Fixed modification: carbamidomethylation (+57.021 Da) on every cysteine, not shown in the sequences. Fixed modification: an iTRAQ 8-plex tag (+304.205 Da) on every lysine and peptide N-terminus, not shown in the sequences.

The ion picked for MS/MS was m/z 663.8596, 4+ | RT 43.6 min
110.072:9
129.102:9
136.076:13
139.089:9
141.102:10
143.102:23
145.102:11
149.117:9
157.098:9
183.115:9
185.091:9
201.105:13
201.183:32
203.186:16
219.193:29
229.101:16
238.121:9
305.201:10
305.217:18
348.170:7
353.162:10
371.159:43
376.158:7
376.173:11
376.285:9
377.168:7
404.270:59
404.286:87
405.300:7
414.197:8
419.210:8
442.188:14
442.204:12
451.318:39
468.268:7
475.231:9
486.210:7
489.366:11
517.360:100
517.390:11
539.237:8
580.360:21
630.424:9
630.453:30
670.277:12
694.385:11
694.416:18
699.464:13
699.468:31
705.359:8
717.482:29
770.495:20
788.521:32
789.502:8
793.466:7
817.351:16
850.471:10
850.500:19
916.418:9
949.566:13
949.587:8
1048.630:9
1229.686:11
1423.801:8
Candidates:
- VIISAPSADAPMFVVGVNEK (confidence 99%)
Modified residues: only the fixed ones
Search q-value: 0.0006
Measured neutral mass: 2651.409 Da
Residues the ladder does not order: P6-A10, P11-F13
Peak labels:
- y1, 451.318
- y2, 580.360
- y3, 694.416
- y4, 793.466
- y5, 850.500
- y6, 949.566
- y7, 1048.630
- y10, 1423.801
- b1, 404.286
- b2, 517.360
- b3, 630.453
- b4, 717.482
- b5, 788.521
- b10, 1229.686
- b4-18, 699.468
- b5-18, 770.495
- a1, 376.285
- a2, 489.366
- VG-28 internal, 129.102
- VG internal, 157.098
- PS internal, 185.091
- PM-28 internal, 201.105
- PM internal, 229.101
- PSAD internal, 371.159

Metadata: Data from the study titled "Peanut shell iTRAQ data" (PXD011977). organism=Arachis hypogaea. Conditions of this sample: run type: fraction series; material: shell; extract: high-pH reversed-phase peptide fraction; itraq channels: mixed treatment conditions. The proteins had been digested by trypsin. For these measurements the instrument was TripleTOF 5600.